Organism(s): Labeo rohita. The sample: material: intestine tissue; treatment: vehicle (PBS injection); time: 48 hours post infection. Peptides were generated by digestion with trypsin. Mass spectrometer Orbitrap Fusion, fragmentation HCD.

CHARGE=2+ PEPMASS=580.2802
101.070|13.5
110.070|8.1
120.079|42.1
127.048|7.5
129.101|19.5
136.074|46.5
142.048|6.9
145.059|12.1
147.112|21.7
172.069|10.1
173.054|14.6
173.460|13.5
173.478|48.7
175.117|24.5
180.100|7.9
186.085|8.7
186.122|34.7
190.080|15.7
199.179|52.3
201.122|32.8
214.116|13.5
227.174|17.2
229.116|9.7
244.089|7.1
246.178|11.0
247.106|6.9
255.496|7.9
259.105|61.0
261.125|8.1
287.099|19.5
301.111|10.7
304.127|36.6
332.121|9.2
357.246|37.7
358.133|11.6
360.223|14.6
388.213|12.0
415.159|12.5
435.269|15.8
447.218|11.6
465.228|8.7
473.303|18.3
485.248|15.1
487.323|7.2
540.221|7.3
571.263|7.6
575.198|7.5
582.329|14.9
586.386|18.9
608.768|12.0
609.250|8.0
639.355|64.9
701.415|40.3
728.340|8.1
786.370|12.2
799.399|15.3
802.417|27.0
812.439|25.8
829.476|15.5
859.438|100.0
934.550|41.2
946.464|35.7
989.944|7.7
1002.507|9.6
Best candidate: DGQGYGFFLR
Reliability: 0.99
Next best: none
Molecular formula: C54H74N14O15
Monoisotopic mass: 1158.5458 Da
Error: +0.0 ppm
Cleavages seen: 7 of 9
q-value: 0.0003
Order not shown by the fragments: D1-G2, F8-L9
Peak labels:
ion	m/z
Q immonium	101.07
F immonium	120.08
Y immonium	136.07
a(2)+	145.06
b(2)+	173.05
y(1)+	175.12
b(3)+	301.11
b(4)+	358.13
y(3)+	435.27
p-H2O++	571.26
y(4)+	582.33
y(5)+	639.36
y(6)+	802.42
y(7)+	859.44